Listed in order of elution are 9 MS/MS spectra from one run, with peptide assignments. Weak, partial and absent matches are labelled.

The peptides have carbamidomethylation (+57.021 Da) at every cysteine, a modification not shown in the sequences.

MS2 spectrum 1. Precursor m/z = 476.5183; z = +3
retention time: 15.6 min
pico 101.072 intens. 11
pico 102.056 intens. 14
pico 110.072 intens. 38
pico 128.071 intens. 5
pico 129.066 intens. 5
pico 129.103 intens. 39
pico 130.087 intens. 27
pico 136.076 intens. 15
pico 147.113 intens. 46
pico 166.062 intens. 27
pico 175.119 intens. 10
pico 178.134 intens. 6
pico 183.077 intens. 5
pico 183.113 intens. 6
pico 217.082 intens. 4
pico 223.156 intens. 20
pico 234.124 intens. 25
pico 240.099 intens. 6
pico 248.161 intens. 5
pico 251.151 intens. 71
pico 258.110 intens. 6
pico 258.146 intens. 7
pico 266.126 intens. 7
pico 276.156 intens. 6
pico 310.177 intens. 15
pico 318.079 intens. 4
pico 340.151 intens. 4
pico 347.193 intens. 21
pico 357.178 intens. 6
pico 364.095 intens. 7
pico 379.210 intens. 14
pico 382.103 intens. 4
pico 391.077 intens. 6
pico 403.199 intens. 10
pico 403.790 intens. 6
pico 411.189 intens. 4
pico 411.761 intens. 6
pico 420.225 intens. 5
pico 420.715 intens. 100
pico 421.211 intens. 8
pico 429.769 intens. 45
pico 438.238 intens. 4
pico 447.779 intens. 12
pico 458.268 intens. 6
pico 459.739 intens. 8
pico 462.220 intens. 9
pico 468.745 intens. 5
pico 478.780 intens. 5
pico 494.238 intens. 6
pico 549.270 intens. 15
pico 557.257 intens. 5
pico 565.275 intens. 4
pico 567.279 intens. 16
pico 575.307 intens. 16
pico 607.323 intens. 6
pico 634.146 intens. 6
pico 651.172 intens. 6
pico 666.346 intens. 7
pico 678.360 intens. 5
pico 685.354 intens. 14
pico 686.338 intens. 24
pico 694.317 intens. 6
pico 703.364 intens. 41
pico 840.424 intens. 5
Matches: {"AQHEDQVEQYK with an iron(III) ion in place of three protons (+52.911 Da); the site is not settled": 0.90}
Annotation: y1 (147.113), y1-H2O (129.103), imm H (110.072), y1-NH3 (130.087), y4 (567.279), imm Y (136.076), y2 (310.177), y4-H2O (549.270), imm E (102.056), imm Q (101.072), y3-NH3 (421.211), y5 (666.346), internal QVE (357.178), b5 (634.146), y3-H2O (420.225), b2-NH3 (183.077), y3 (438.238)

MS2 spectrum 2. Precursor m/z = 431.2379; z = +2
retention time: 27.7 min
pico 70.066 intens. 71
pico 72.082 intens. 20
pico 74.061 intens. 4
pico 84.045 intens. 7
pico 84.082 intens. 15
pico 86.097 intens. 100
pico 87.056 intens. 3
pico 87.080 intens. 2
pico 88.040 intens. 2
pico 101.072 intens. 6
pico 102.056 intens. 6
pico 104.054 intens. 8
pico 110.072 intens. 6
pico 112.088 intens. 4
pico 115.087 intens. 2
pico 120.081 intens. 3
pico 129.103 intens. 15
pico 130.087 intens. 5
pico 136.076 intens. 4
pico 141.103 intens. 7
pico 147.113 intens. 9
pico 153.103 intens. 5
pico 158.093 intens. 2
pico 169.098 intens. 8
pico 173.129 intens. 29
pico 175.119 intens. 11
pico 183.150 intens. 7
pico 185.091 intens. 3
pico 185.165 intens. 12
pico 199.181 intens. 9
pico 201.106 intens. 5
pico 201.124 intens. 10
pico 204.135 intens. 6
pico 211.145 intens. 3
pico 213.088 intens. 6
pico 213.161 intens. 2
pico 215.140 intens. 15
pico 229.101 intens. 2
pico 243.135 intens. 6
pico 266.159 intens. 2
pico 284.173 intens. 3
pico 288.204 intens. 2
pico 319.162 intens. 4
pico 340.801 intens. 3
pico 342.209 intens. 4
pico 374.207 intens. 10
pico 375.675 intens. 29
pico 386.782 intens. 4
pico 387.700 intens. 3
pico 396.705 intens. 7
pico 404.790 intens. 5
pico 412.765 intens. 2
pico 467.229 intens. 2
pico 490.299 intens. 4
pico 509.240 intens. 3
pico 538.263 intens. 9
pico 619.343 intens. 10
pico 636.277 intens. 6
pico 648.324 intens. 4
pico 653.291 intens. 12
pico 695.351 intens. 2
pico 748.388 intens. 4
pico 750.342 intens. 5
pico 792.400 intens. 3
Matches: {"LEEKTNK": 0.55}
Annotation: imm L/I (86.097), imm K-NH3 (84.082), a2 (215.140), y1-H2O (129.103), y5 (619.343), y1 (147.113), imm E-H2O (84.045), b2 (243.135), imm E (102.056), y1-NH3 (130.087), y4 (490.299), y6 (748.388), imm T (74.061), imm N (87.056)

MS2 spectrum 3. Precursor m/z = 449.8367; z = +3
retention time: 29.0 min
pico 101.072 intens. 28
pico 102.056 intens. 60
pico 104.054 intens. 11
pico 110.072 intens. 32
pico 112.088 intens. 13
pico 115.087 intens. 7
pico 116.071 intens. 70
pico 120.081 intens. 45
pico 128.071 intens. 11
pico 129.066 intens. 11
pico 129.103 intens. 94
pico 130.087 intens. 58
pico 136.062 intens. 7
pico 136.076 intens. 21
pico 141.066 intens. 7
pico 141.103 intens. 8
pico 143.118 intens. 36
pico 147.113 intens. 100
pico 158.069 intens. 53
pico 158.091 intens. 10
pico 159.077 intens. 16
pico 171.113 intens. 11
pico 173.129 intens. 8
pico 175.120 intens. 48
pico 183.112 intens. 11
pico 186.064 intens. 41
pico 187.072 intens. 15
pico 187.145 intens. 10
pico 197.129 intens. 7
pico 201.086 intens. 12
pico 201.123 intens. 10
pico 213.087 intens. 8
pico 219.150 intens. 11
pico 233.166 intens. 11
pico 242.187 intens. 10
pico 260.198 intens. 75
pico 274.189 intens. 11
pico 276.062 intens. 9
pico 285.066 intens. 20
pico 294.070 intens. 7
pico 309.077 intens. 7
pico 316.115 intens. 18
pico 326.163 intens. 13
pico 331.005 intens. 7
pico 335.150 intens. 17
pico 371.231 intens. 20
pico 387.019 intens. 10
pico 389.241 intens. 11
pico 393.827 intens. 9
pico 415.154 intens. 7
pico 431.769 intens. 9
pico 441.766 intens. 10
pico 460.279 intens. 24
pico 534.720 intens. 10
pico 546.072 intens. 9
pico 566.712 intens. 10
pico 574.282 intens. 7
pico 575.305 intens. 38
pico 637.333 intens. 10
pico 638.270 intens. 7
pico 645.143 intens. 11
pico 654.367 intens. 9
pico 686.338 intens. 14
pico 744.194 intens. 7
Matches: {"SEM(ox)EVQDAELK with an iron(III) ion in place of three protons (+52.911 Da) (unlocalised)": 0.90}
Annotation: y1 (147.113), y1-H2O (129.103), y2 (260.198), imm E (102.056), y1-NH3 (130.087), y5 (575.305), imm Q (101.072), y4 (460.279), y3-H2O (371.231), internal DAE (316.115), y6-NH3 (686.338), imm M (104.054), b5 (645.143), y3 (389.241), y2-H2O (242.187), b4 (546.072)

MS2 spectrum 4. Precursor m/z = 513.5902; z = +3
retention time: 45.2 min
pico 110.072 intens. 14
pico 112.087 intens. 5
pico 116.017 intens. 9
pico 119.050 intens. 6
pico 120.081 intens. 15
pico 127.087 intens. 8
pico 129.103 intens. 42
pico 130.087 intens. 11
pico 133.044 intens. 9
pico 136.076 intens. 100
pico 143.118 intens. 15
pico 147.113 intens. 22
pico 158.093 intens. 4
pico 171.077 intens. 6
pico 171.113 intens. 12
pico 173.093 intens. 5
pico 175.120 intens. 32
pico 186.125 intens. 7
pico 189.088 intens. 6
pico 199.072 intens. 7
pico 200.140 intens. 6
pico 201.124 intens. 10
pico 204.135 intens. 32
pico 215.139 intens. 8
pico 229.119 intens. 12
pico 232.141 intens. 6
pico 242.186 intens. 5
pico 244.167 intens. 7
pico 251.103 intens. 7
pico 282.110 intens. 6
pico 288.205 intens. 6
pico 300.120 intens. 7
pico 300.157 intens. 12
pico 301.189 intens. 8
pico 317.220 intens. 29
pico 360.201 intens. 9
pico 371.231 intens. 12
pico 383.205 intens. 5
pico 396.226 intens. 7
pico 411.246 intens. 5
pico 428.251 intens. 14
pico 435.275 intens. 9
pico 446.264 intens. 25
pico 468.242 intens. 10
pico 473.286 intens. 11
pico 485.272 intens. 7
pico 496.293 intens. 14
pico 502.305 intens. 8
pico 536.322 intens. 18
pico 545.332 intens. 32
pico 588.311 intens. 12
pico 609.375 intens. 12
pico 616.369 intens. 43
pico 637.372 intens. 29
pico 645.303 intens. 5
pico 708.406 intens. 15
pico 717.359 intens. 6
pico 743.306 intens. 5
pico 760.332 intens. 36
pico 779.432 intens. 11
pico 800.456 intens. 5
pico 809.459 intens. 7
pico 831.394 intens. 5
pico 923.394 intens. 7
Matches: {"KLENCN(deam)YAVELGK": 0.80, "KIENCN(deam)YAVELGK": 0.15}
Leucine and isoleucine cannot be told apart here.
Annotation, taking the likeliest candidate: imm Y (136.076), y6 (616.369), y1-H2O (129.103), b6 (760.332), y5 (545.332), y2 (204.135), y3 (317.220), y4 (446.264), y1 (147.113), internal AV-CO (143.118), y4-H2O (428.251), internal VE (229.119), b3 (371.231), internal AVE (300.157), internal AV (171.113), y1-NH3 (130.087), y7 (779.432), internal VE-CO (201.124), imm C(cam) (133.044), b7 (923.394), b4 (485.272), y2-H2O (186.125), b6-NH3 (743.306), b2 (242.186), b5 (645.303)

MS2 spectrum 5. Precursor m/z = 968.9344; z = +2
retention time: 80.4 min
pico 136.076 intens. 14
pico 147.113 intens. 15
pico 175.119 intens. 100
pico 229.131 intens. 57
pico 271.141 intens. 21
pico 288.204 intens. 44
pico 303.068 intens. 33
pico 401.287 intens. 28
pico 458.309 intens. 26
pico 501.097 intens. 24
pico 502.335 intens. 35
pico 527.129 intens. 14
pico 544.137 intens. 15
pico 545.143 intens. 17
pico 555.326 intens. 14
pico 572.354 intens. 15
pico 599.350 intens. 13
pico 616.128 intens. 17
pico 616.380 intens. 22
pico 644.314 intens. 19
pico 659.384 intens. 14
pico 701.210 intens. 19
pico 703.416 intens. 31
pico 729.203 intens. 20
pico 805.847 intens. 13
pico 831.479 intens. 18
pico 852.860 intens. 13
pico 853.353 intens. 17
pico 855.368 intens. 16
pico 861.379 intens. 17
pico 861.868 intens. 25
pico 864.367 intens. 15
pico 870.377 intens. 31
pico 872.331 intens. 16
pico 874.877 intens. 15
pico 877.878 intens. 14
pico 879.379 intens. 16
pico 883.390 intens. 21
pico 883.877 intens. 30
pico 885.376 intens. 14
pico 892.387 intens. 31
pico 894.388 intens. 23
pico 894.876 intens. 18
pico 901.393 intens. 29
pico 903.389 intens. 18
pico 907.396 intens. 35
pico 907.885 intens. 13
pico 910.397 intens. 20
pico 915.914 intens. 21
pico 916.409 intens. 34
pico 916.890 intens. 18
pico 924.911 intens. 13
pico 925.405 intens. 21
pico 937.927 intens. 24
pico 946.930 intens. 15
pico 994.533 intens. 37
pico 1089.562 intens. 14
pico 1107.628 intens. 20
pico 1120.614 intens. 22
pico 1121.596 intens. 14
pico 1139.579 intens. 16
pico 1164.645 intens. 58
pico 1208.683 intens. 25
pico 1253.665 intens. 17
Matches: {"FQDGDLTLYQSNTILR, carrying an iron(III) ion in place of three protons (+52.911 Da) at an undetermined site": 0.90}
Annotation: y1 (175.119), y2 (288.204), y8 (994.533), y4 (502.335), y6 (703.416), y3 (401.287), y10 (1208.683), b4 (501.097), y5 (616.380), y9 (1107.628), b6 (729.203), a6 (701.210), y7 (831.479), b5 (616.128), imm Y (136.076), y5-NH3 (599.350)

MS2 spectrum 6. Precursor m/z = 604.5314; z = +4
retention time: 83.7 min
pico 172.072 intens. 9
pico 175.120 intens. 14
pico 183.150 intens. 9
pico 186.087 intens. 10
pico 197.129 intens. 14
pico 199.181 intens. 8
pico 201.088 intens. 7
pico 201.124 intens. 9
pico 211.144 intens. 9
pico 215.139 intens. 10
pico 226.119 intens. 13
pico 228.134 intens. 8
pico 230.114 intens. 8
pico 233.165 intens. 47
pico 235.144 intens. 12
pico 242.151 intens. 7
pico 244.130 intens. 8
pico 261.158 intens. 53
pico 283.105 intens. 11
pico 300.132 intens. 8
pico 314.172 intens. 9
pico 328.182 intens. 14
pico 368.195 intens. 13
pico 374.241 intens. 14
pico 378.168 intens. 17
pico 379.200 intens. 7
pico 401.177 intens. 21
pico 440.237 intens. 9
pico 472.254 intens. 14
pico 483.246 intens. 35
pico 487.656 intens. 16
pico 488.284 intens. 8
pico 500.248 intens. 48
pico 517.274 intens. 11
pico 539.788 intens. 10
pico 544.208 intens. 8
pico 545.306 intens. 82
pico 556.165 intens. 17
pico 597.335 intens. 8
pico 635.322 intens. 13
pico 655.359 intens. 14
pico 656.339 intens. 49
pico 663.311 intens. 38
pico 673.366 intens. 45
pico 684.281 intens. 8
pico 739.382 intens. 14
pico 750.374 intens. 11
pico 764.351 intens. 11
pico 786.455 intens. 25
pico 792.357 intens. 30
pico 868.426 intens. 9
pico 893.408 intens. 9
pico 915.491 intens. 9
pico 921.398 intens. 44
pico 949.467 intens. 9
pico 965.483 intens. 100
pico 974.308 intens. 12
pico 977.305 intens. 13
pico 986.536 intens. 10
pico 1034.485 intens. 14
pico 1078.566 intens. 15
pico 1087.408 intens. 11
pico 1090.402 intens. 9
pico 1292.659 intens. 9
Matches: {"ERDVYEELLTQAEIQGNINK with an iron(III) ion in place of three protons (+52.911 Da) (unlocalised)": 0.90}
Annotation: y5 (545.306), y2 (261.158), y6-NH3 (656.339), b4 (500.248), y6 (673.366), b5 (663.311), y7 (786.455), b3 (401.177), internal DVY (378.168), b7²⁺ (487.656), a4 (472.254), y3 (374.241), b7 (974.308), b8 (1087.408), y9 (986.536), internal AEI (314.172), y8 (915.491), y2-NH3 (244.130), internal QGN (300.132), b8²⁺ (544.208), y4 (488.284)

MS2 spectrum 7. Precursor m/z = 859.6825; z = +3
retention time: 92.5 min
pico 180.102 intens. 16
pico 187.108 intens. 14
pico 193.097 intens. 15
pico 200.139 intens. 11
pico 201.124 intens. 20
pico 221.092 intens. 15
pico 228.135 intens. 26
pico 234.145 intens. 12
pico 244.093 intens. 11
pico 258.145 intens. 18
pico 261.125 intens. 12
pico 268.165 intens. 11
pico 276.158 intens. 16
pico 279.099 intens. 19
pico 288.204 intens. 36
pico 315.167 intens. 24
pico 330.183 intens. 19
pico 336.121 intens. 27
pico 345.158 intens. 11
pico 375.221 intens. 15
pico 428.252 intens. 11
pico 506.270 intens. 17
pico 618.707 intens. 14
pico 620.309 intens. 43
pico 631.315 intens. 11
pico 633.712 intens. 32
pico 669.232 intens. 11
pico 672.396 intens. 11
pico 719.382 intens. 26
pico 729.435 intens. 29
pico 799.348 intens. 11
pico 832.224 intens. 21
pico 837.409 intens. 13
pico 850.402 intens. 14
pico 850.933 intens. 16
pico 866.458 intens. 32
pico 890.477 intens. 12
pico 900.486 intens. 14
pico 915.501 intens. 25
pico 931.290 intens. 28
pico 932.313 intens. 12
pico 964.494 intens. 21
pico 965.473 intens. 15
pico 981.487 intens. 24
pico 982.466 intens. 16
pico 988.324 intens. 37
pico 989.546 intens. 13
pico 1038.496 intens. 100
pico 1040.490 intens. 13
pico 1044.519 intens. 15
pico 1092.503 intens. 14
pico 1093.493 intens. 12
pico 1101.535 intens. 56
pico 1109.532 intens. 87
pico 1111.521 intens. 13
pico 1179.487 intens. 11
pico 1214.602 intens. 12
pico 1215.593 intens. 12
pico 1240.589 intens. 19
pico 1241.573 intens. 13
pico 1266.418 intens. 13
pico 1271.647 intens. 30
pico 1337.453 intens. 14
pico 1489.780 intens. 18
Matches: {"IM(ox)QSSSEVGYDAMAGDFVNMVEK + an iron(III) ion in place of three protons (+52.911 Da) (site open)": 0.90}
Annotation: y9 (1038.496), y10 (1109.532), y5 (620.309), b9 (988.324), y7 (866.458), b8 (931.290), internal GYD (336.121), y6 (719.382), y8 (981.487), b7 (832.224), internal YD (279.099), y11 (1240.589), y2-H2O (258.145), y4 (506.270), y2 (276.158), y3 (375.221), internal GY (221.092), internal GY-CO (193.097), y10-NH3 (1092.503), b12 (1337.453), b11 (1266.418), b2 (261.125), internal AGD (244.093), internal VNM (345.158)

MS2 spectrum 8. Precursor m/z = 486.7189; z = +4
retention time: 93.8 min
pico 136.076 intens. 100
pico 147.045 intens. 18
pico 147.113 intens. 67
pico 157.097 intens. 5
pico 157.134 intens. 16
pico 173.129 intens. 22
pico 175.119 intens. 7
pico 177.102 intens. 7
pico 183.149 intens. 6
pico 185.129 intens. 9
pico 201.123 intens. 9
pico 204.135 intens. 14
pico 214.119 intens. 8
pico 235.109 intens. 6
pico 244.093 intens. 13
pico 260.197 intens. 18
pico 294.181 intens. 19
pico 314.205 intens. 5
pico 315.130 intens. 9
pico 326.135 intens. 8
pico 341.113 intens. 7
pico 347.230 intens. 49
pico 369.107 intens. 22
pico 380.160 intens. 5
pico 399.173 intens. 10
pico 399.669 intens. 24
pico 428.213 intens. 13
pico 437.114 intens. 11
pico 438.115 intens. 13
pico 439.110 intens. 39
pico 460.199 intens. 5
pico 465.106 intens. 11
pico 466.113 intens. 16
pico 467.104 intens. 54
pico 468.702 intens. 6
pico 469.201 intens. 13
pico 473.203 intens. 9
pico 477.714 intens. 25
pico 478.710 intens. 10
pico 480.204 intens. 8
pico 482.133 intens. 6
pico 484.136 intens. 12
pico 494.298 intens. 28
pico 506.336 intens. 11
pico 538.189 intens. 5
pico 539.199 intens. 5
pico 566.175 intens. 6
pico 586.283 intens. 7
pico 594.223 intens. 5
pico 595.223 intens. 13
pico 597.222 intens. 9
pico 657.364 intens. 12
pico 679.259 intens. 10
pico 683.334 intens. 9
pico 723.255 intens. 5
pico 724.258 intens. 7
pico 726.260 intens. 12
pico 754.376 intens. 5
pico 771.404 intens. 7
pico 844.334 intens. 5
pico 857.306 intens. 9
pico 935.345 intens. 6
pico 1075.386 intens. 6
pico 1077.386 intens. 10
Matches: {"IAQDLEMYGVNYFSIK with an iron(III) ion in place of three protons (+52.911 Da); the site is not settled": 0.90}
Annotation: imm Y (136.076), y1 (147.113), y3 (347.230), y4 (494.298), y2 (260.197), a2 (157.134), b4 (428.213), y5 (657.364), b2 (185.129), internal AQD (315.130), y6 (771.404), y6-NH3 (754.376), b6 (723.255)

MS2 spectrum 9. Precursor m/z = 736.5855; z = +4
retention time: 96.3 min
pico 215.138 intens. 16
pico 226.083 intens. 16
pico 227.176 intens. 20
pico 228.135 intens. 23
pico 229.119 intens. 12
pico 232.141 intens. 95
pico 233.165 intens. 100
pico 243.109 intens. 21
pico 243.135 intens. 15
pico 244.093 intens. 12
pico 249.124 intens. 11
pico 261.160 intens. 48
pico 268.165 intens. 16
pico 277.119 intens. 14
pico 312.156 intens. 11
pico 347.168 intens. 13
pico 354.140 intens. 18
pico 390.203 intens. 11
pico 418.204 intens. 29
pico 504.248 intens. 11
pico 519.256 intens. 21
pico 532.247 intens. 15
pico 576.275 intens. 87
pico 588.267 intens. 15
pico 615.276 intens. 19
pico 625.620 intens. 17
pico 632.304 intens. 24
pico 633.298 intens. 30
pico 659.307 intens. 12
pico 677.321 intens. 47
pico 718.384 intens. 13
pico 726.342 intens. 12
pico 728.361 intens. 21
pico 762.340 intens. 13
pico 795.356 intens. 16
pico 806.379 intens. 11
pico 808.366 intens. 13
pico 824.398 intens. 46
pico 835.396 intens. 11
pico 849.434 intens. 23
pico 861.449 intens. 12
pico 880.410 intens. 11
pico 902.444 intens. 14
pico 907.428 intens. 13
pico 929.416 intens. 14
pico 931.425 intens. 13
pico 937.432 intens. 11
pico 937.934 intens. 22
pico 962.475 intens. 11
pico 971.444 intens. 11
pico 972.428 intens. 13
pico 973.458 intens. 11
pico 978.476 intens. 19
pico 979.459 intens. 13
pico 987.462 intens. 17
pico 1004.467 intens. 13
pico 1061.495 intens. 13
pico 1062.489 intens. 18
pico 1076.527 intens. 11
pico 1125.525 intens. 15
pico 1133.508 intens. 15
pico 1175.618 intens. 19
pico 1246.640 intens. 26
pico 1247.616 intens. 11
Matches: {"LFENQLVGPESIAHIGDVM(ox)FTGTADGR plus an iron(III) ion in place of three protons (+52.911 Da), site not determined": 0.90}
Annotation: a2 (233.165), y2 (232.141), y6 (576.275), b2 (261.160), y7 (677.321), y8 (824.398), y4 (418.204), b5 (632.304), b17²⁺ 13C (937.934), b6-NH3 (728.361), internal NQ (243.109), y5 (519.256), b5-NH3 (615.276), internal EN-H2O (226.083), internal FE (277.119), y9-CH4SO (907.428), y3 (347.168), internal EN (244.093), y7-H2O (659.307), y8-H2O (806.379), b4 (504.248), b3 (390.203), y9 (971.444), internal FT (249.124), b17²⁺ (937.432)

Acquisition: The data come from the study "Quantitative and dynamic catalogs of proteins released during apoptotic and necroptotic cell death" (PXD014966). This one is from Homo sapiens. Urea denaturation and sonication, DTT reduction, iodoacetamide alkylation, LysC/trypsin overnight digestion, C18 StageTip cleanup; label-free LC-MS/MS on Orbitrap instruments. Sample conditions: time: 7 h; method: label-free. Digested with trypsin. Fragmentation method: HCD.